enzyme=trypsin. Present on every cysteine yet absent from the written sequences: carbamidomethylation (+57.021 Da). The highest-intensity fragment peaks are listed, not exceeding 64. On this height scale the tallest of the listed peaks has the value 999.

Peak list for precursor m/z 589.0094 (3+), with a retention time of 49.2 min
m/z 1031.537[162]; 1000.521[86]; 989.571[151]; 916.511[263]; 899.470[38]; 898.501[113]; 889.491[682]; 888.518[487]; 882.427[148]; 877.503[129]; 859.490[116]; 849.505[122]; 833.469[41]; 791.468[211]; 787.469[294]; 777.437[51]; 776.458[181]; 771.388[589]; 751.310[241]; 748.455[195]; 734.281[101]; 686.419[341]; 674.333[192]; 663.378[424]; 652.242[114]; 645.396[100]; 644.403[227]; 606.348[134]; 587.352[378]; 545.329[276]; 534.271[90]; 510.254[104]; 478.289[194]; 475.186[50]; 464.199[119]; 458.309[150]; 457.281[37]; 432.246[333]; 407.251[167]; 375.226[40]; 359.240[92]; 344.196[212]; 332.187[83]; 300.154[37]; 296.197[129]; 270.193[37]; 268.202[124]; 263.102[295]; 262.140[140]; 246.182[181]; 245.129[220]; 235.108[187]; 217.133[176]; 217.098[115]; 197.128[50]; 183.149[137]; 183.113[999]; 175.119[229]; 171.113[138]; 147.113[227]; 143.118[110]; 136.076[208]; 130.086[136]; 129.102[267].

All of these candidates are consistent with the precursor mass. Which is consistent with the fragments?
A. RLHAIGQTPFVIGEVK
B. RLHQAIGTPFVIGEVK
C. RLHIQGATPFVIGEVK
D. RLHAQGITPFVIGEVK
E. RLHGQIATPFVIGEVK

Option D: RLHAQGITPFVIGEVK. Counting the matched b and y ions gives 14 for A, 14 for B, 13 for C, 17 for D and 14 for E.

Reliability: confident, 99%
Matched peaks:
- 129.102: y1-H2O
- 130.086: y1-NH3
- 147.113: y1
- 246.182: y2
- 270.193: b2
- 300.154: int IGE
- 332.187: b6^2
- 344.196: int PFV
- 375.226: y3
- 407.251: b3
- 432.246: y4
- 457.281: int PFVI
- 478.289: b4
- 545.329: y5
- 606.348: b5
- 644.403: y6
- 663.378: b6
- 748.455: a7
- 776.458: b7
- 791.468: y7
- 849.505: a8
- 859.490: b8-H2O
- 877.503: b8
- 888.518: y8
- 989.571: y9